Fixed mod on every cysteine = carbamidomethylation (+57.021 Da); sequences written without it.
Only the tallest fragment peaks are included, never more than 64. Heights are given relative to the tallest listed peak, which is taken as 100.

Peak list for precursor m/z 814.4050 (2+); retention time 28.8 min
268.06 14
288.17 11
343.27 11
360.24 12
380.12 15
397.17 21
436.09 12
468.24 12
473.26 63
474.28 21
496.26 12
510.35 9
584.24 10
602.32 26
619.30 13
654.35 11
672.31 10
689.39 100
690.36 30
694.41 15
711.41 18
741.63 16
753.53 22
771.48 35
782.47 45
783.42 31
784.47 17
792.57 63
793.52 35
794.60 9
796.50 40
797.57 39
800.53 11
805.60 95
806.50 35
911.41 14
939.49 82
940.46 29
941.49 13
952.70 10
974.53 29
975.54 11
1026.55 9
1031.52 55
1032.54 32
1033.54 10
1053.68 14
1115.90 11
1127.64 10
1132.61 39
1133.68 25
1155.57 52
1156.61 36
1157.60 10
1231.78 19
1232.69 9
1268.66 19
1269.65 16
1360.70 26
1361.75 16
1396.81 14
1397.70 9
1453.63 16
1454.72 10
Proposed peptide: [Gln->pyro-Glu]-QREVTGGVESELQGR 99%
Mods: cyclisation to pyroglutamate on the N-terminus | Elemental formula: C66H110N22O26 | Precursor mass error: -0.4 ppm | Matched intensity: 65% | Cleavages seen: 12 of 14 | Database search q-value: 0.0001 | Taxon: Trypanosoma brucei
Ion assignments: 360.24 is y3+; 473.26 is y4+; 602.32 is y5+; 689.39 is y6+; 974.53 is y9+; 1031.52 is y10+; 1132.61 is y11+; 1231.78 is y12+; 1360.70 is y13+; 268.06 is b2+; 397.17 is b3+; 496.26 is b4+; 654.35 is b6+; 711.41 is b7+; 939.49 is b9+; 1026.55 is b10+; 1155.57 is b11+; 1268.66 is b12+; 1396.81 is b13+; 1453.63 is b14+; 343.27 is y3-NH3+; 380.12 is b3-NH3+; 694.41 is b7-NH3+; 468.24 is a4+; 805.60 is p-H2O++; 474.28 is y4+ isotope; 690.36 is y6+ isotope; 940.46 is b9+ isotope; 975.54 is y9+ isotope; 1032.54 is y10+ isotope; 1133.68 is y11+ isotope; 1156.61 is b11+ isotope; 1232.69 is y12+ isotope; 1269.65 is b12+ isotope; 1361.75 is y13+ isotope; 1397.70 is b13+ isotope; 1454.72 is b14+ isotope

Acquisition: The biological material was derived from Trypanosoma brucei brucei TREU927. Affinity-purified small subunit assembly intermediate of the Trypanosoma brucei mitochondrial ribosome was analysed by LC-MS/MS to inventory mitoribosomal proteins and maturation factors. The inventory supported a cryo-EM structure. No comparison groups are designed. Sample conditions: strain: TREU927; material: affinity-purified mitoribosomal small subunit assembly intermediate. The peptides come from proteins digested with trypsin. The experiment used LTQ Orbitrap Elite as its mass spectrometer. Fragments were measured at unit resolution, so match them within 0.5 m/z.